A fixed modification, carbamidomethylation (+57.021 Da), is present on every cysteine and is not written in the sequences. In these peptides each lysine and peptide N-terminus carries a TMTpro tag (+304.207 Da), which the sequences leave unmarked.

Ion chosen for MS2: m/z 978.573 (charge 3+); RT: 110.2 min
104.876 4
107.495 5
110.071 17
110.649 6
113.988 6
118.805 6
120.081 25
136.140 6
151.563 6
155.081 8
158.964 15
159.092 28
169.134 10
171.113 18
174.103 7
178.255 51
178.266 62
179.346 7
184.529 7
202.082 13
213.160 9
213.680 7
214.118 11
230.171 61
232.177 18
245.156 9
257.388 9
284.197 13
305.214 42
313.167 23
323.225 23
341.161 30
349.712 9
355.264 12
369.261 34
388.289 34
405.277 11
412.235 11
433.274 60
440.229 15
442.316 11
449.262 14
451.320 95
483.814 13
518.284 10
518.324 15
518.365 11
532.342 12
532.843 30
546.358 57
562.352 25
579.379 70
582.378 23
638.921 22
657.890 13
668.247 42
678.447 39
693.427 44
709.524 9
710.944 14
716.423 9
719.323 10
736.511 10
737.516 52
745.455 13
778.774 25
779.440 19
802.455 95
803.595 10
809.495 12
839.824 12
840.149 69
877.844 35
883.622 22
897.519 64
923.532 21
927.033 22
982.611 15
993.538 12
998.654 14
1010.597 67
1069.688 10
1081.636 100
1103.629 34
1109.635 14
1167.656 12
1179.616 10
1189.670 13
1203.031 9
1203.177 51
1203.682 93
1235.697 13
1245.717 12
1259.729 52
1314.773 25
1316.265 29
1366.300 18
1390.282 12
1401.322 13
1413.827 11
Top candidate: QIFFGLAPGWVVNMADKK, 99%
Calculated monoisotopic mass: 2932.6819 Da | Backbone bonds with an ion: 13 of 17 | Source protein: Large ribosomal subunit protein uL15m (Mrpl15, Q9CPR5) | Protein positions: 263-280 | Species: Mus musculus | Order taken from the database: F4-G5, P8-G9, W10-V11, N13-M14
Labelled peaks:
imm(F) 120.081
imm(W) 159.092
whole tag 305.214
int(PGW) 341.161
a1 405.277
b1 433.274
int(PGWV) 440.229
y2^2 442.316
y1 451.320
a2 518.365
b2 546.358
y6^2 657.890
b3 693.427
y2 883.622
b5 897.519
y11^2 927.033
a6 982.611
y3 998.654
b6 1010.597
y4 1069.688
b7 1081.636
b9 1235.697
y6 1314.773
y7 1413.827

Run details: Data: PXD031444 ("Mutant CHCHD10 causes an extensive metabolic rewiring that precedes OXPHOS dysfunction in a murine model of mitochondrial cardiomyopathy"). The sample under study is from Mus musculus. Conditions of this sample: material: heart. Digestion protease: trypsin. Recorded with HCD fragmentation (instrument: Orbitrap Fusion Lumos).